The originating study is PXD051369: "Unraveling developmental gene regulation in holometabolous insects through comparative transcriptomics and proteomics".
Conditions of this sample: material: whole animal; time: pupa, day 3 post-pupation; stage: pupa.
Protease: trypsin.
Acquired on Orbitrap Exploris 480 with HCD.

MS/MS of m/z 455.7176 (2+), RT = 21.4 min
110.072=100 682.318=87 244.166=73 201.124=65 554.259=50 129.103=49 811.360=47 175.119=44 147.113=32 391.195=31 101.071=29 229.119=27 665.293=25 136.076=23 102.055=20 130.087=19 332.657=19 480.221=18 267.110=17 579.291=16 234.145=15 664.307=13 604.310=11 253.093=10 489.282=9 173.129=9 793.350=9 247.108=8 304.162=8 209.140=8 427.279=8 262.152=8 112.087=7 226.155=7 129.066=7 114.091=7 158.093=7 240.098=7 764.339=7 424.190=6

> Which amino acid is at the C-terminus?
Arginine, i.e. R.

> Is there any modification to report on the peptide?
Nope.

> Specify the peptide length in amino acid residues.
7 residues.

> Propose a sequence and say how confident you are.
VEQYSER
P(correct): 0.99

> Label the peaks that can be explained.
101.071 = imm Q; 102.055 = imm E; 112.087 = imm R-NH3; 136.076 = imm Y; 158.093 = y1-NH3+; 175.119 = y1+; 201.124 = a2+; 229.119 = b2+; 304.162 = y2+; 332.657 = y5-H2O++; 391.195 = y3+; 554.259 = y4+; 664.307 = y5-H2O+; 665.293 = y5-NH3+; 682.318 = y5+; 793.350 = y6-H2O+; 811.360 = y6+

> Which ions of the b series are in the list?
b2.

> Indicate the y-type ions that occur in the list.
y1, y2, y3, y4, y5 and y6.

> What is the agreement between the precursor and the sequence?
Calculation gives m/z 455.7169, hence an error of +1.6 ppm.

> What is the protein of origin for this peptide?
Carboxylic ester hydrolase (A0A8R2AMV7), residues 533 to 539; number of other genes with the same peptide: 1.